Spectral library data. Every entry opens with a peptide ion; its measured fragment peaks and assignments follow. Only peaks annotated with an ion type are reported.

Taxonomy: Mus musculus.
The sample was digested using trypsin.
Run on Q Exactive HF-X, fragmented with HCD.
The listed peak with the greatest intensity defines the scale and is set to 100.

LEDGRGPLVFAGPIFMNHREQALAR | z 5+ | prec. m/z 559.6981
211.144 7 PL internal
215.139 37 a2
219.112 7 FA internal
219.149 7 VF-CO internal
226.119 8 AGP internal
243.133 11 b2
247.144 5 VF internal
268.164 4 GPL internal
276.133 3 FAG internal
419.722 3 b8^2
458.234 8 y11^3
490.772 10 y8^2
495.930 4 y12^3
528.282 38 y13^3
547.287 38 y14^3
570.968 13 y15^3
606.821 4 b12^2
613.314 42 y10^2
619.990 6 y16^3
628.304 5 b6
678.336 10 y11-NH3^2
686.849 100 y11^2
707.348 7 b7-H2O
725.356 14 b7
743.389 36 y12^2
746.376 52 b20^3
783.397 6 y13-NH3^2
783.895 7 y13-NH3^2 13C
791.917 56 y13^2
810.446 9 a8
811.916 12 y14-NH3^2
820.429 87 y14^2
838.441 28 b8
847.426 7 y15-NH3^2
855.946 54 y15^2
929.479 29 y16^2
937.509 23 b9
979.011 4 y17^2
Certainty: firm